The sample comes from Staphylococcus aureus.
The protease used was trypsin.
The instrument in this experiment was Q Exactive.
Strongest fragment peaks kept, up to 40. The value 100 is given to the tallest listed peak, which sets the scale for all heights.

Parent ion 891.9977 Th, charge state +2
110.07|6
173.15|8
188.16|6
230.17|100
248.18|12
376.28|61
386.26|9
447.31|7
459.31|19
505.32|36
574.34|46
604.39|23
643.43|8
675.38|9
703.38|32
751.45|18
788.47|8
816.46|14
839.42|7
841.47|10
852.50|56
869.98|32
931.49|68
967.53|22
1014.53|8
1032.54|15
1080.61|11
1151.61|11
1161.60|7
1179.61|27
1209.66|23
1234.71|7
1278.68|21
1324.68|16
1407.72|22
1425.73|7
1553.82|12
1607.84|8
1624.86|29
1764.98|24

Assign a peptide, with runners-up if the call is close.
TK[TMT6plex]DEIDTFVEK[TMT6plex]
Match confidence: 0.99

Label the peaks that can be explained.
intact tag = 230.17, b6+ = 931.49, y1+ = 376.28, y5+ = 852.50, b3+ = 574.34, y2+ = 505.32, b4+ = 703.38, b8+ = 1179.61, y8+ = 1209.66, y3+ = 604.39, y6+ = 967.53, b10+ = 1407.72, b9+ = 1278.68, b2+ = 459.31, y4+ = 751.45, y9+ = 1324.68, b7+ = 1032.54, b5+ = 816.46, a8+ = 1151.61, y7+ = 1080.61, y10++ = 841.47, a4+ = 675.38, a5+ = 788.47, b7-H2O+ = 1014.53, b8-H2O+ = 1161.60

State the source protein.
Probable glycine dehydrogenase (decarboxylating) subunit 1 (gcvPA, P64217), residues 432 to 442.